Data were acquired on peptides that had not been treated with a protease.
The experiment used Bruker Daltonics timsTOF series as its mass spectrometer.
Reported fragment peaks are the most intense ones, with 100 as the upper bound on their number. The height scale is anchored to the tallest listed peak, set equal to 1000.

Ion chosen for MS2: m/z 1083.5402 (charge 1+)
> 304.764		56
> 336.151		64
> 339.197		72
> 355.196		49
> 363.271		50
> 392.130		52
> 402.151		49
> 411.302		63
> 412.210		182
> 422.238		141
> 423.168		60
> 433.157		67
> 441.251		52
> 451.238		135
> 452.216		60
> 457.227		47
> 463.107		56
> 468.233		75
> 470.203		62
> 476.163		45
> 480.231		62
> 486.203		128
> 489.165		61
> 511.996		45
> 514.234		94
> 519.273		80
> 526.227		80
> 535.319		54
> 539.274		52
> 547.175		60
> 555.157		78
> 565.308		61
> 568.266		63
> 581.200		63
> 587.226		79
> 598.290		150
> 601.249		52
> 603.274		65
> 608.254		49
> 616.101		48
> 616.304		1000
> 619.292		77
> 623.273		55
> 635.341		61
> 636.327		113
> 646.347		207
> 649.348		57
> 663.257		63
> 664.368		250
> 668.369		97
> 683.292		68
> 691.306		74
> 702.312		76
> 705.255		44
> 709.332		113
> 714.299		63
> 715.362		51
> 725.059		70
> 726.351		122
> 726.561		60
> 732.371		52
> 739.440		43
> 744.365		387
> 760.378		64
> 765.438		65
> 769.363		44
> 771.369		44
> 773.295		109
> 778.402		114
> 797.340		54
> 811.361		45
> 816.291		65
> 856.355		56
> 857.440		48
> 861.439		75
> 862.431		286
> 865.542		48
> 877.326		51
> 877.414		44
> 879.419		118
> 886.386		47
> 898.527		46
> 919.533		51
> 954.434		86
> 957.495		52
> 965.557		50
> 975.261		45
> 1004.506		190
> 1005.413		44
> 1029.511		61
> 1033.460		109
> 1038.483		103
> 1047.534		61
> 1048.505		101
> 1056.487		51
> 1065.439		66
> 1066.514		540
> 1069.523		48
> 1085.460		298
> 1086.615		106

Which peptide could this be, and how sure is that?
EPIQPVNTW [confident]

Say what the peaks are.
616.30 y5
1066.51 precursor-NH3
744.37 y6
862.43 b8-NH3
664.37 b6
646.35 b6-H2O
412.21 int. PVNT
598.29 y5-H2O
726.35 y6-H2O
879.42 b8
778.40 b7
519.27 y4
468.23 b4
861.44 b8-H2O
339.20 int. PIQ
760.38 b7-H2O
565.31 b5
535.32 int. PIQPV
857.44 y7

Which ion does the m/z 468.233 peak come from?
The annotation at m/z 468.233 is b4, which stands for the first 4 residues (EPIQ), charge 1+.

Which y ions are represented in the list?
y4, y5, y6 and y7.

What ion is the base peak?
Peak m/z 616.304 -> y5: the last 5 residues (PVNTW), charge 1+.

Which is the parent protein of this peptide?
Disks large homolog 1 (DLG1, Q12959), residues 74 to 82.